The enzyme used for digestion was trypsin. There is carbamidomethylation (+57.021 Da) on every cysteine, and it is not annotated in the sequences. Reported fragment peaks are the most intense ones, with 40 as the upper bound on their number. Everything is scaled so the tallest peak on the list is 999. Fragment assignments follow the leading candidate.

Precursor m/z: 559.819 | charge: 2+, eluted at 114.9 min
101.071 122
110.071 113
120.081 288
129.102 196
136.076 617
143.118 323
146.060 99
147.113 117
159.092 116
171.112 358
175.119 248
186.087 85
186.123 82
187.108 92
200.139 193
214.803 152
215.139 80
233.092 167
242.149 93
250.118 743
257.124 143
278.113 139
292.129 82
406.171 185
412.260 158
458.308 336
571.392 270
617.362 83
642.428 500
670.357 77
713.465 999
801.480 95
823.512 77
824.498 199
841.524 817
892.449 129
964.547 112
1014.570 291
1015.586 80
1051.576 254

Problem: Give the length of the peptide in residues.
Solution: The peptide has 10 residues.

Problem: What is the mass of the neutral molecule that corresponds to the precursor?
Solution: Result 1117.623 Da; calc: (m/z − 1.00728) × 2.

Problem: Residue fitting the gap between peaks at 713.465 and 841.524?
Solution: gap=128.059; residue=glutamine (Q); residue mass=128.059

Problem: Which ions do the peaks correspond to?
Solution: 175.119 -> y1 +R | 458.308 -> y4 +GIL | 571.392 -> y5 +L | 642.428 -> y6 +A | 713.465 -> y7 +A | 841.524 -> y8 +Q | 278.113 -> b2 +NY | 406.171 -> b3 +Q | 824.498 -> y8-NH3 | 250.118 -> a2 | 143.118 -> LG-CO internal | 171.112 -> LG internal | 242.149 -> ALG internal | 292.129 -> YQ internal | 101.071 -> immonium Q | 136.076 -> immonium Y

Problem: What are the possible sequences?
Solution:
1. NYQAALGILR (99%)

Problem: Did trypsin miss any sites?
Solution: The peptide contains none.

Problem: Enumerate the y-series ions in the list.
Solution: y1, y4, y5, y6, y7 and y8.